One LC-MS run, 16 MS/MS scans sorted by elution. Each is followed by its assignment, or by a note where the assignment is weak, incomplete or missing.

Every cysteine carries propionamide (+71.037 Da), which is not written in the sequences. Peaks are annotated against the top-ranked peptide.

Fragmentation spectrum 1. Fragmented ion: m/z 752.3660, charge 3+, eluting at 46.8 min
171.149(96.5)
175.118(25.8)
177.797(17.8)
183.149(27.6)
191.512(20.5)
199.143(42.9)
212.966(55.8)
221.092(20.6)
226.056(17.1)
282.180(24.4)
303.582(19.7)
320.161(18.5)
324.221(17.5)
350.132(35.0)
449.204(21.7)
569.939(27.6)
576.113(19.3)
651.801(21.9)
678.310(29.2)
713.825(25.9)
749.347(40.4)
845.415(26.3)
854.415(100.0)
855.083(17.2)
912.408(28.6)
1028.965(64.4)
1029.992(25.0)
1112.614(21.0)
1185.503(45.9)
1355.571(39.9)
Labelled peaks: 175.118 y(1) | 912.408 y(7) | 1185.503 y(10) | 678.310 y(12)^2 | 713.825 y(13)^2 | 749.347 y(14)^2 | 854.415 y(16)^2 | 1028.965 y(19)^2 | 199.143 b(2) | 845.415 y(16)-H2O^2 | 171.149 a(2) | 221.092 YG internal | 282.180 PIA internal | 320.161 VYG internal | 350.132 YGE internal | 449.204 VYGE internal
Peptide matches:
- VVYGEPIAAGLGTDGTHHW(kyn)DR 0.35

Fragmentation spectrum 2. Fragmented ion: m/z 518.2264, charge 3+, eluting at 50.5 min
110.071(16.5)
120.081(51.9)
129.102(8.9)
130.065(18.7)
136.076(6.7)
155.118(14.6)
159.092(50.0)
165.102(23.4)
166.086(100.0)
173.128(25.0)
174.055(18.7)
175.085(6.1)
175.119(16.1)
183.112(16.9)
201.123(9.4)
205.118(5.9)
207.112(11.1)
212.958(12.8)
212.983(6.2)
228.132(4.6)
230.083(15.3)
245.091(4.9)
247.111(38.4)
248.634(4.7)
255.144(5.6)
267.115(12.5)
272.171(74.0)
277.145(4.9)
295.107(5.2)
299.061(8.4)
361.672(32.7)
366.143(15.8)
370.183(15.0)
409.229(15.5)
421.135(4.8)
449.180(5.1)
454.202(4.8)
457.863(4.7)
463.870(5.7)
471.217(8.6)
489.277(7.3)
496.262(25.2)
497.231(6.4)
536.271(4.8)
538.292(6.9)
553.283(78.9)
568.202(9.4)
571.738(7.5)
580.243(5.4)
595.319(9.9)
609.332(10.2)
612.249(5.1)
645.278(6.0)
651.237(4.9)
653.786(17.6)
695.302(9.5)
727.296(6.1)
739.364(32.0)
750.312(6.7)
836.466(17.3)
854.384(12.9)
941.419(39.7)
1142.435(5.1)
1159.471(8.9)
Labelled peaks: 175.119 y(1) | 272.171 y(2) | 409.229 y(3) | 205.118 y(3)^2 | 496.262 y(4) | 248.634 y(4)^2 | 553.283 y(5) | 277.145 y(5)^2 | 739.364 y(6) | 370.183 y(6)^2 | 854.384 y(7) | 941.419 y(8) | 471.217 y(8)^2 | 1159.471 y(9) | 580.243 y(9)^2 | 653.786 y(10)^2 | 727.296 y(11)^2 | 247.111 b(2) | 612.249 b(4) | 255.144 y(2)-NH3 | 361.672 y(6)-NH3^2 | 571.738 y(9)-NH3^2 | 645.278 y(10)-NH3^2 | 695.302 y(11)-CH4SO^2 | 183.112 b(2)-CH4SO | 750.312 b(6)-CH4SO | 366.143 FW(diox) internal | 421.135 W(diox)SD internal | 568.202 FW(diox)SD internal | 110.071 H immonium | 120.081 F immonium | 159.092 W immonium
Peptide matches:
- VM(ox)FW(diox)SDWGSHPR 0.90
Monoisotopic mass: 1551.6565 Da | Precursor mass error: +0.6 ppm | Matched intensity: 62% | Organism: Bos taurus

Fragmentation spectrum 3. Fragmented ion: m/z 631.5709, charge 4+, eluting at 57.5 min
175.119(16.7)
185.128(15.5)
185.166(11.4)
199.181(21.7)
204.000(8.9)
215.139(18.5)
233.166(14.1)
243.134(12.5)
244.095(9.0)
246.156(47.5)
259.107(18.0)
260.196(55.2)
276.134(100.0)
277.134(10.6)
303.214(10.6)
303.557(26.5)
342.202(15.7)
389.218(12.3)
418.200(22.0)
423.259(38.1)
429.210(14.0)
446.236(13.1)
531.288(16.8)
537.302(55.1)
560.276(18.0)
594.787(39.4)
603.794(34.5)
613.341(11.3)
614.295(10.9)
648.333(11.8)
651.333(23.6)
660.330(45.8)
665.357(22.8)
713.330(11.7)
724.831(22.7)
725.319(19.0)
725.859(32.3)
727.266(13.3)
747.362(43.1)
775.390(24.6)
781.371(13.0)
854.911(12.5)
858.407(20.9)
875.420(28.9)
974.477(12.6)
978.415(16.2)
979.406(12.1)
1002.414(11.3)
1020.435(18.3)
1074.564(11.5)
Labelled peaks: 175.119 y(1) | 246.156 y(2) | 418.200 y(4) | 531.288 y(5) | 660.330 y(6) | 747.362 y(7) | 875.420 y(8) | 974.477 y(9) | 560.276 b(11)^2 | 603.794 b(12)^2 | 725.859 b(14)^2 | 775.390 b(15)^2 | 858.407 y(8)-NH3 | 429.210 y(8)-H2O^2 | 594.787 b(12)-H2O^2
Peptide matches:
- KN(deam)GNHVANSPVSIMVVQSEIGDAR 0.50
- KNGNHVAN(deam)SPVSIMVVQSEIGDAR 0.30
- KNGN(deam)HVANSPVSIMVVQSEIGDAR 0.10
Organism: Bos taurus

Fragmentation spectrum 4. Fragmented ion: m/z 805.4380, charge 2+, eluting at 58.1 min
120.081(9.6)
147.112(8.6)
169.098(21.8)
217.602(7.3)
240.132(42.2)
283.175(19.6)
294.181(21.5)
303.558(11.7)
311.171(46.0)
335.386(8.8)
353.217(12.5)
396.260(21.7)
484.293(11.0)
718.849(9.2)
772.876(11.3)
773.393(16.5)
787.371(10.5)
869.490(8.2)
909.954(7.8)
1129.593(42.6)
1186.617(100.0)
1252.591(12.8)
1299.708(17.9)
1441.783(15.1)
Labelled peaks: 484.293 y(4) | 869.490 y(8) | 1129.593 y(10) | 1186.617 y(11) | 1299.708 y(12) | 1441.783 y(14) | 169.098 b(2) | 240.132 b(3) | 311.171 b(4) | 283.175 a(4) | 353.217 PAAI internal
Peptide matches:
- APAAIGPYSQAVLVD(-h2o)R 0.35

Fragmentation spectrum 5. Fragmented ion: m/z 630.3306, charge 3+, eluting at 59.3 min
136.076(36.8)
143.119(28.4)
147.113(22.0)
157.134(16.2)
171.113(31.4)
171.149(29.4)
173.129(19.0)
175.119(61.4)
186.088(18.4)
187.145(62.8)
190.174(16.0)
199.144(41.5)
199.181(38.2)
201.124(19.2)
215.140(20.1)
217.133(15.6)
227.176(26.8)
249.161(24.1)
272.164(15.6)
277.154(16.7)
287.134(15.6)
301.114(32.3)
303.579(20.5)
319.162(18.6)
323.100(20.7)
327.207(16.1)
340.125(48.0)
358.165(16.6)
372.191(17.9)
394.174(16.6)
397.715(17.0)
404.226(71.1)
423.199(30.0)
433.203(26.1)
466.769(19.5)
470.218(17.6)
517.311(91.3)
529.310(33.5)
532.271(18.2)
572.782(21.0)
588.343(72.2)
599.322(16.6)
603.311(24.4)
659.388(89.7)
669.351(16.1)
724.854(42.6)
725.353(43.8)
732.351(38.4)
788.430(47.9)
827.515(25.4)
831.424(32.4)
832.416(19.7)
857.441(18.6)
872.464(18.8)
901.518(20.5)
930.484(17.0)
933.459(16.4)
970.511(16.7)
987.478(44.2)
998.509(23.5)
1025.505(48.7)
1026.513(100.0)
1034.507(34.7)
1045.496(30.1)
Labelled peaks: 175.119 y(1) | 404.226 y(4) | 517.311 y(5) | 588.343 y(6) | 659.388 y(7) | 788.430 y(8) | 901.518 y(9) | 199.144 b(2) | 987.478 b(11) | 171.149 a(2) | 272.164 ALS internal | 287.134 QGT internal
Peptide matches:
- VVAQGTGSTADLEAALSAAR isolated at M+1 0.90
Monoisotopic mass: 1886.9698 Da | Matched intensity: 30% | Organism: Bos taurus

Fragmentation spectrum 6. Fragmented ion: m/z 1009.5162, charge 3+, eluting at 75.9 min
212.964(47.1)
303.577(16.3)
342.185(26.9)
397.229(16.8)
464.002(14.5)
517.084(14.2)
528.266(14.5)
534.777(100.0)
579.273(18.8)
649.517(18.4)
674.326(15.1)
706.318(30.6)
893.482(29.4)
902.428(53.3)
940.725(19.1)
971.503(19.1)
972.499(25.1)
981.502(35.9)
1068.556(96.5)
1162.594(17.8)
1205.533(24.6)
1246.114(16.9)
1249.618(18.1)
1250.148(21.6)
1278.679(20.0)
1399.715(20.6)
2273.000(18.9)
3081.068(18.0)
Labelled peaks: 674.326 y(5) | 971.503 y(8) | 1068.556 y(9) | 534.777 y(9)^2 | 1278.679 y(11) | 1162.594 y(21)^2 | 1249.618 y(23)^2 | 342.185 b(3) | 528.266 b(4) | 972.499 y(18)-NH3^2
Peptide matches:
- MPLWSSYTVPKPGDTSPLPPTVPDCLR isolated at M+1 0.90
Monoisotopic mass: 3024.5089 Da | Matched intensity: 45% | Organism: Bos taurus

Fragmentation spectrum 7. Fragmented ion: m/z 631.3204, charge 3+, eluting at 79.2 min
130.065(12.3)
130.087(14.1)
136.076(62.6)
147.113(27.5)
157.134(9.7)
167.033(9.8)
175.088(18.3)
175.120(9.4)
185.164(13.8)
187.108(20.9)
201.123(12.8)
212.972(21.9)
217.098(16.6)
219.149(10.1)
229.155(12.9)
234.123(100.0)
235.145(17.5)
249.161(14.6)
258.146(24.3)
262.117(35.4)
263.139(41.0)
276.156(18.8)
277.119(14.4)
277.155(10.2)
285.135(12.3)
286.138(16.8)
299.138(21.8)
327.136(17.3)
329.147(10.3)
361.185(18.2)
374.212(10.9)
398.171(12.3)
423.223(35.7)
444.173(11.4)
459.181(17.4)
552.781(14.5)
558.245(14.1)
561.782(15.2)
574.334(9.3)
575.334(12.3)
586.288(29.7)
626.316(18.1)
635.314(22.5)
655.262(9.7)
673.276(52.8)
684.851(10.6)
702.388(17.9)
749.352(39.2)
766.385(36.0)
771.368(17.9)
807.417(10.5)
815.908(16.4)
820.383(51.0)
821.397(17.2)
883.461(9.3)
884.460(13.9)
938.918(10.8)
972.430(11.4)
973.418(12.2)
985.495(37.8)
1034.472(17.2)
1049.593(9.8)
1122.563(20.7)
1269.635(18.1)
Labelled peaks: 147.113 y(1) | 276.156 y(2) | 423.223 y(3) | 586.288 y(4) | 771.368 y(6) | 884.460 y(7) | 985.495 y(8) | 1122.563 y(9) | 561.782 y(9)^2 | 1269.635 y(10) | 635.314 y(10)^2 | 684.851 y(11)^2 | 766.385 y(12)^2 | 815.908 y(13)^2 | 262.117 b(2) | 361.185 b(3) | 130.087 y(1)-NH3 | 258.146 y(2)-H2O | 285.135 y(4)-NH3^2 | 626.316 y(10)-H2O^2 | 807.417 y(13)-NH3^2 | 552.781 b(9)-NH3^2 | 234.123 a(2) | 235.145 VY-CO internal | 263.139 VY internal | 277.119 FQ(deam) internal | 136.076 Y immonium
Peptide matches:
- NFVYVFHTLGQYFQ(deam)K 0.99
Monoisotopic mass: 1890.9305 Da | Precursor mass error: +4.7 ppm | Matched intensity: 54% | Organism: Bos taurus

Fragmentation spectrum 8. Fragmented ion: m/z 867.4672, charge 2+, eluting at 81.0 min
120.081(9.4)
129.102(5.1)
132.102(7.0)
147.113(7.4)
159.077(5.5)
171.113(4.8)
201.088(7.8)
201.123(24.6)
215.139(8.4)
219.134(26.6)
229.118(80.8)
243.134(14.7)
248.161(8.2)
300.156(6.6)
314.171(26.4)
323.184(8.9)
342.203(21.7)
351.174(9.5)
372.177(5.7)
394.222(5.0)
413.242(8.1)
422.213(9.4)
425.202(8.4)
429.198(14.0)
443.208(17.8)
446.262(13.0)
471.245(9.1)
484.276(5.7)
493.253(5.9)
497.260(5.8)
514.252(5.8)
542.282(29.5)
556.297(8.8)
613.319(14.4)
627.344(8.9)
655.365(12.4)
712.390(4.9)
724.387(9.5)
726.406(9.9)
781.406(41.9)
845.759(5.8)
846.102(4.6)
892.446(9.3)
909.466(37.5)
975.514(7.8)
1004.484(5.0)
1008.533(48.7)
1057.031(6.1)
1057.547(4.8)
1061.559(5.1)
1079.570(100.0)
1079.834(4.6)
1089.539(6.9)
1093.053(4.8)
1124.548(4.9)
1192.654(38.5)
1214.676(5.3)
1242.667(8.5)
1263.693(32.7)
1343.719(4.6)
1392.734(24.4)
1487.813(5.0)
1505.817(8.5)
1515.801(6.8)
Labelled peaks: none
Peptide matches: unidentified

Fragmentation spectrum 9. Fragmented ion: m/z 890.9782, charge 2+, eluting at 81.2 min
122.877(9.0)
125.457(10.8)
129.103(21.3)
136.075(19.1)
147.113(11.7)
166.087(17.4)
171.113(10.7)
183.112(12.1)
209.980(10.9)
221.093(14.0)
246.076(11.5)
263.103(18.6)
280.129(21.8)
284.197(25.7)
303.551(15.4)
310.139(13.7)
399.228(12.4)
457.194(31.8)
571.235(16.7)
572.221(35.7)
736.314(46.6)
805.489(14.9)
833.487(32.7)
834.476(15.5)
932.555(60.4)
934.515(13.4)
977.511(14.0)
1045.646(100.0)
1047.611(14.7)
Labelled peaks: 166.087 y(1) | 280.129 y(2) | 736.314 y(6) | 171.113 b(2) | 284.197 b(3) | 833.487 b(8) | 932.555 b(9) | 1045.646 b(10) | 263.103 y(2)-NH3 | 805.489 a(8) | 457.194 PTEE internal | 571.235 PTEEN internal
Peptide matches:
- IGIVELAHVLPTEENF 0.90
Monoisotopic mass: 1779.9407 Da | Precursor mass error: +0.6 ppm | Matched intensity: 61% | Organism: Bos taurus

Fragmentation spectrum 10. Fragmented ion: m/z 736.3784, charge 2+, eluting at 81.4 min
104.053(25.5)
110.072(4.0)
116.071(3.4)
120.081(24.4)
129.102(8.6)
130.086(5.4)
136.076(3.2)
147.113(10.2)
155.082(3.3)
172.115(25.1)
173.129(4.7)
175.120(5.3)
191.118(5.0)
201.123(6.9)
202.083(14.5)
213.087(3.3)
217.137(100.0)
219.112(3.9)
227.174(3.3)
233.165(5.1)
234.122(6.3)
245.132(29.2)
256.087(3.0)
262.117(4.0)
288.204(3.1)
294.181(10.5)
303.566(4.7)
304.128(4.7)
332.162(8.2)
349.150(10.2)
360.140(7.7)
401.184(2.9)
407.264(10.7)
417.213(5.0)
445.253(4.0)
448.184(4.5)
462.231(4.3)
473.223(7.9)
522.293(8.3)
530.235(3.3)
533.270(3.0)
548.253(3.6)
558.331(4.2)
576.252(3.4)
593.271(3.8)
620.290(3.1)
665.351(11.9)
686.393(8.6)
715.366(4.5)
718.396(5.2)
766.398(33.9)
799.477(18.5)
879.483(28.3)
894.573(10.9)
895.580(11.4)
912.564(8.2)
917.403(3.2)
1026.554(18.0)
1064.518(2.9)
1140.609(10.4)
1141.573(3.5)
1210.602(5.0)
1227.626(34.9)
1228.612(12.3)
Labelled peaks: 147.113 y(1) | 294.181 y(2) | 407.264 y(3) | 522.293 y(4) | 665.351 y(5) | 766.398 y(6) | 879.483 y(7) | 1026.554 y(8) | 1227.626 y(10) | 245.132 b(2) | 332.162 b(3) | 593.271 b(5) | 129.102 y(1)-H2O | 130.086 y(1)-NH3 | 1210.602 y(10)-NH3 | 576.252 b(5)-NH3 | 217.137 a(2) | 173.129 LS-CO internal | 201.123 LS internal | 202.083 SN internal | 234.122 NF-CO internal | 262.117 NF internal | 349.150 SNF internal | 360.140 TE(me)D internal | 473.223 LTE(me)D internal | 104.053 M immonium | 120.081 F immonium
Peptide matches:
- MLSNFLTE(me)DLFK 0.90
Monoisotopic mass: 1470.7429 Da | Precursor mass error: -0.4 ppm | Matched intensity: 67%

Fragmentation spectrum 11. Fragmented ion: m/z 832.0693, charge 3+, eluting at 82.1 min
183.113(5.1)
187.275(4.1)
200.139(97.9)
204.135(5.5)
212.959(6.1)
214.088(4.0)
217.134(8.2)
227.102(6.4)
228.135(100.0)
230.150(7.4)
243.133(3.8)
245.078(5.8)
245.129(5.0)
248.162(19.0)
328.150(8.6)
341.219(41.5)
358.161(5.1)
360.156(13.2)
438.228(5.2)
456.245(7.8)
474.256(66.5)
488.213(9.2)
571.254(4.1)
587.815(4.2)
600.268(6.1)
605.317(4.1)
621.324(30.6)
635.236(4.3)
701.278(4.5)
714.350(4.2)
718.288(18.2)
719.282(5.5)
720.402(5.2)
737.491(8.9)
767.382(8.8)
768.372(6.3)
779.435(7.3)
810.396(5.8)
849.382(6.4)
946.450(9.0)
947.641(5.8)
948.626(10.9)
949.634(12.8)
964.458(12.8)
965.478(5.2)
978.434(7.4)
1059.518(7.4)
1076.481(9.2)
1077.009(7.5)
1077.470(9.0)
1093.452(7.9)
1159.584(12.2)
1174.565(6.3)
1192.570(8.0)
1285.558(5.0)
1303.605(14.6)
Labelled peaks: 248.162 y(2) | 474.256 y(4) | 621.324 y(5) | 720.402 y(6) | 964.458 y(8) | 1192.570 y(10) | 768.372 y(13)^2 | 228.135 b(2) | 341.219 b(3) | 230.150 y(2)-H2O | 456.245 y(4)-H2O | 946.450 y(8)-H2O | 1059.518 y(9)-H2O | 1174.565 y(10)-H2O | 1303.605 y(11)-H2O | 200.139 a(2) | 217.134 PF-CO internal | 227.102 PE internal | 243.133 IE internal | 245.078 ED internal | 245.129 PF internal | 328.150 PET internal | 358.161 IED internal | 360.156 PFD internal | 488.213 PFDQ internal
Peptide matches:
- NIIPFDQMTIEDLN(deam)EVFPETK 0.90
Monoisotopic mass: 2493.1985 Da | Precursor mass error: -5.0 ppm | Matched intensity: 70% | Organism: Bos taurus

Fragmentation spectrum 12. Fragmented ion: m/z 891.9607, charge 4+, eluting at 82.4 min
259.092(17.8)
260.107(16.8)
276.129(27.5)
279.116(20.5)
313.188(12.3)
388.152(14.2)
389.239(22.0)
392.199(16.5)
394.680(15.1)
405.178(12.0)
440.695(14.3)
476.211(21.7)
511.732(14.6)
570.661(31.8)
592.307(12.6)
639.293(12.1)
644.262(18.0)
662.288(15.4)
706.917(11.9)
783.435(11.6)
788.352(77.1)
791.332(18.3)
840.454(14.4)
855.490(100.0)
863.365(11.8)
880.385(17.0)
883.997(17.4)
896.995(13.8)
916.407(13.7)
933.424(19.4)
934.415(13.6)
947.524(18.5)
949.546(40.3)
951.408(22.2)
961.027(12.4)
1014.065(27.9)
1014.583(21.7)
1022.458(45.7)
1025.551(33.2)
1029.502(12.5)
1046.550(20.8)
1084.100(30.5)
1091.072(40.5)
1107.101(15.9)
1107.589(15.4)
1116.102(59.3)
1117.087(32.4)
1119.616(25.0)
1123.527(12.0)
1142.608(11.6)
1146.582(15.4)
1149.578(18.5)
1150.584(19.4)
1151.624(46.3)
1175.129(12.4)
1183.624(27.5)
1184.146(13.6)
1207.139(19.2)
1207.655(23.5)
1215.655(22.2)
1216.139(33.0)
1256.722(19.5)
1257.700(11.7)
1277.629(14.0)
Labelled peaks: 389.239 y(3) | 947.524 y(8) | 1256.722 y(11) | 706.917 y(12)^2 | 949.546 y(16)^2 | 1014.065 y(17)^2 | 1116.102 y(19)^2 | 1151.624 y(20)^2 | 1215.655 y(21)^2 | 259.092 b(2) | 662.288 b(5) | 880.385 b(7) | 951.408 b(8) | 1022.458 b(9) | 855.490 y(14)-H2O^2 | 883.997 y(15)-H2O^2 | 1084.100 y(19)-CH4SO^2 | 1107.101 y(19)-H2O^2 | 1107.589 y(19)-NH3^2 | 1119.616 y(20)-CH4SO^2 | 1142.608 y(20)-H2O^2 | 1207.139 y(21)-NH3^2 | 388.152 b(3)-H2O | 644.262 b(5)-H2O | 791.332 b(6)-H2O | 863.365 b(7)-NH3 | 933.424 b(8)-H2O | 313.188 ALQ internal | 405.178 EFQ internal
Peptide matches:
- EEFQQFAAALQAGM(ox)EIGW(ox)LRPVIGPQYLLEK 0.35

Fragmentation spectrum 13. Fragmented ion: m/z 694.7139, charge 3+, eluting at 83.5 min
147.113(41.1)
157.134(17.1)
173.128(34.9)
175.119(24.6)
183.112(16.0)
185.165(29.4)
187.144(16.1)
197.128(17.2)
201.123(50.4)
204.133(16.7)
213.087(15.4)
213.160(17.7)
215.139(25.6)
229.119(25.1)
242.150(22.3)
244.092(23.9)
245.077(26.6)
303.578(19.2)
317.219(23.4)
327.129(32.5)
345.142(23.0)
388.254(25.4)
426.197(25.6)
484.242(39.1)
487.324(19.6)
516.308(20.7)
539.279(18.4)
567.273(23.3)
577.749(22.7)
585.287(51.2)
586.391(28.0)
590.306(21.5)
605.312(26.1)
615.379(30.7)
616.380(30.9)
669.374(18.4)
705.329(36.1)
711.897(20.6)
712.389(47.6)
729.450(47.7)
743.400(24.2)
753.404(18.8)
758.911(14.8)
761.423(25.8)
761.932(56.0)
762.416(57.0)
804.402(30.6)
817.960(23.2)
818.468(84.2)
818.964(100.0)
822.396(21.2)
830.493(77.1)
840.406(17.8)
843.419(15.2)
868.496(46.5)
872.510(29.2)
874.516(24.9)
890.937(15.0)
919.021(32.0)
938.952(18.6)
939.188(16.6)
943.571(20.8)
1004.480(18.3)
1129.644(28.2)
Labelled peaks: 147.113 y(1) | 317.219 y(3) | 388.254 y(4) | 487.324 y(5) | 586.391 y(6) | 729.450 y(7) | 830.493 y(8) | 943.571 y(9) | 1129.644 y(11) | 242.150 b(2) | 585.287 b(5) | 840.406 b(8) | 567.273 b(5)-H2O | 822.396 b(8)-H2O | 484.242 PASID internal
Peptide matches:
- QLDEVPASIDALTE(me)VVAAVK 0.90
Monoisotopic mass: 2081.1256 Da | Precursor mass error: -2.7 ppm | Matched intensity: 26% | Organism: Bos taurus

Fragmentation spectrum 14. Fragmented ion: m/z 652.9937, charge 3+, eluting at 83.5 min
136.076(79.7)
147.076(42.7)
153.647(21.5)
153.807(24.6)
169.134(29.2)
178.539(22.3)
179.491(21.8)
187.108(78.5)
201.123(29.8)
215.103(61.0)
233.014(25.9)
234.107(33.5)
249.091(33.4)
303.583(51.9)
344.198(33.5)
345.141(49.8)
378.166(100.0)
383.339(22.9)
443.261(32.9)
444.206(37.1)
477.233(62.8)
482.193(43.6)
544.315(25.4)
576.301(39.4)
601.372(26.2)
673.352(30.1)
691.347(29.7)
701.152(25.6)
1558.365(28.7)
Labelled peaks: 147.076 y(1) | 234.107 y(2) | 482.193 y(4) | 215.103 b(2) | 378.166 b(3) | 477.233 b(4) | 576.301 b(5) | 187.108 a(2) | 201.123 VT internal | 249.091 TM(ox) internal | 344.198 PVF internal | 345.141 TDQ internal | 444.206 VTDQ internal | 544.315 PVFVT internal | 691.347 PVFVTM(ox) internal | 136.076 Y immonium
Peptide matches:
- DVYVVTDQIPVFVTM(ox)SQ 0.90
Monoisotopic mass: 1955.9550 Da | Precursor mass error: +2.2 ppm | Matched intensity: 68% | Organism: Bos taurus

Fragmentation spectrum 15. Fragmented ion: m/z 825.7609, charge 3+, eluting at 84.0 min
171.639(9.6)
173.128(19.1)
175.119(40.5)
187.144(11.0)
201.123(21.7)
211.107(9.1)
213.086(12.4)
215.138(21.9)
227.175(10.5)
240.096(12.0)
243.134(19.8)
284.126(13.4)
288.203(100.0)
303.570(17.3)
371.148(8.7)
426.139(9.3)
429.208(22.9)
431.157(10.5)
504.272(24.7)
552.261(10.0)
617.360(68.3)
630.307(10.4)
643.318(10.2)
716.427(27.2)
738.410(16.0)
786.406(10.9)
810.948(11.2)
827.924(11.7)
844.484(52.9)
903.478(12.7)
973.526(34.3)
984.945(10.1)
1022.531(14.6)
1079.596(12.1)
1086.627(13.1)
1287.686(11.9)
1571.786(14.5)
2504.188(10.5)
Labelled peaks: 175.119 y(1) | 288.203 y(2) | 504.272 y(4) | 617.360 y(5) | 716.427 y(6) | 844.484 y(7) | 973.526 y(8) | 1086.627 y(9) | 1287.686 y(11) | 243.134 b(2) | 429.208 b(3) | 738.410 b(6)-H2O | 215.138 a(2) | 213.086 PD internal | 431.157 M(ox)PDA internal
Peptide matches:
- LEWLTLM(ox)PDASNLEQVLTDIR isolated at M+2 0.85
- LEWLTLM(ox)PDASN(deam)LEQVLTDIR isolated at M+1 0.10
Monoisotopic mass: 2472.2570 Da | Matched intensity: 63%

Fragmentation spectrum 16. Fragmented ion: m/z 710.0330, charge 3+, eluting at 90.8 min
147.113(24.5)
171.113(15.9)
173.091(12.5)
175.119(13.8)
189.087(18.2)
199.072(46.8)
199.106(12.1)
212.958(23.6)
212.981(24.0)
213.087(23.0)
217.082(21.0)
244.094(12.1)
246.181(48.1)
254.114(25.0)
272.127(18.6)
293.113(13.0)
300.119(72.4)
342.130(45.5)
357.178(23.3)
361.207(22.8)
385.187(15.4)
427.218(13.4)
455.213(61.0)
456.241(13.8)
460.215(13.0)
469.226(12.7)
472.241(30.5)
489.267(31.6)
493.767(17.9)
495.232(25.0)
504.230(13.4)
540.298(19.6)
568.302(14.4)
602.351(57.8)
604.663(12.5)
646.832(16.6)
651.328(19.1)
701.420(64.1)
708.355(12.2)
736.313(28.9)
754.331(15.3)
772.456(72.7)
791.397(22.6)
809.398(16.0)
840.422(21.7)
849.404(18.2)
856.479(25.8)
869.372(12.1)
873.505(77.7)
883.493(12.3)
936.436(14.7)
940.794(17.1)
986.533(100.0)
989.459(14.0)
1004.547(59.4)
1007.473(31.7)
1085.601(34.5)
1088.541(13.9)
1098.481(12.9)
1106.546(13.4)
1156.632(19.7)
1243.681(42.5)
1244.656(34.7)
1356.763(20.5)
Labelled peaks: none
Peptide matches: no reliable match

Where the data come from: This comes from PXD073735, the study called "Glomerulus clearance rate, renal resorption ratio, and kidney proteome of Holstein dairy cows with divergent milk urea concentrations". Organism: Bos taurus. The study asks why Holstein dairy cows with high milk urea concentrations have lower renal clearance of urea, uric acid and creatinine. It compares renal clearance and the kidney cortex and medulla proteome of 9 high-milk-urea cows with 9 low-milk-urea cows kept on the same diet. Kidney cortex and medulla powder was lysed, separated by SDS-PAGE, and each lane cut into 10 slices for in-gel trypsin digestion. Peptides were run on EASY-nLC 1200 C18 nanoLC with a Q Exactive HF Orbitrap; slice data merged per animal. Sample conditions: strain: German Holstein; material: kidney cortex and medulla; medium: total mixed ration, 15% crude protein. Proteins were digested with trypsin. Data acquired on Q Exactive HF.